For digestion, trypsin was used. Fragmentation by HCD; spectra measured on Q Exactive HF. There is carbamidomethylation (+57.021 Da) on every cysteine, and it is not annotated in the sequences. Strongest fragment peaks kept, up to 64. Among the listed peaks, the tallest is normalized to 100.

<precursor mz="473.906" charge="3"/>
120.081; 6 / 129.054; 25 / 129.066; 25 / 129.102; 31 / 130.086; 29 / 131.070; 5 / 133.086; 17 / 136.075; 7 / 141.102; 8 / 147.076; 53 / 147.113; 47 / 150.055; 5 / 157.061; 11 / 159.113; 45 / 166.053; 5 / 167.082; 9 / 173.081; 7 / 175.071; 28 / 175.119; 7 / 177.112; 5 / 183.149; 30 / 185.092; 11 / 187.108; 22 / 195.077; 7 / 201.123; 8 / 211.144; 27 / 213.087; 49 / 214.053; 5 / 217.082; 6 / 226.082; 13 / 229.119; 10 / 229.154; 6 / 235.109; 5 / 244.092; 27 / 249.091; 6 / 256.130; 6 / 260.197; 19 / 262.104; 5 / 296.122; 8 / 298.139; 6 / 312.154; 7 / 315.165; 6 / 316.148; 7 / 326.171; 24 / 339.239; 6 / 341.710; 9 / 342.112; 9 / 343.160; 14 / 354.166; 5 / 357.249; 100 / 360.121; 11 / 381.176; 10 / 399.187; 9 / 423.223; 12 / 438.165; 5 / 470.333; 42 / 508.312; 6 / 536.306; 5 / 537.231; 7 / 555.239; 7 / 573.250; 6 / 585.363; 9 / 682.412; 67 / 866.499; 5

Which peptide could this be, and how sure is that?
{"SSSVETM[+15.9949]PDLPLK": "99%"}

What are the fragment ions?
147.113: y1, 260.197: y2, 357.249: y3, 470.333: y4, 585.363: y5, 682.412: y6, 341.710: y6++, 175.071: b2, 262.104: b3, 129.102: y1-H2O, 130.086: y1-NH3, 339.239: y3-H2O, 866.499: y8-CH4SO, 157.061: b2-H2O, 244.092: b3-H2O, 343.160: b4-H2O, 573.250: b6-H2O, 147.076: a2, 159.113: int. SV-CO, 183.149: int. LP-CO, 185.092: int. PD-CO, 187.108: int. SV, 201.123: int. VE-CO, 211.144: int. LP, 213.087: int. PD, 229.119: int. VE, 249.091: int. TM[+15.9949], 298.139: int. SVE-H2O, 316.148: int. SVE, 326.171: int. PDL, 360.121: int. M[+15.9949]PD, 423.223: int. PDLP, 536.306: int. PDLPL

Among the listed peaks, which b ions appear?
b2 and b3.

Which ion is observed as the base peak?
The peak at m/z 357.249 is assigned to y3, which represents the last 3 residues (PLK), charge 1+.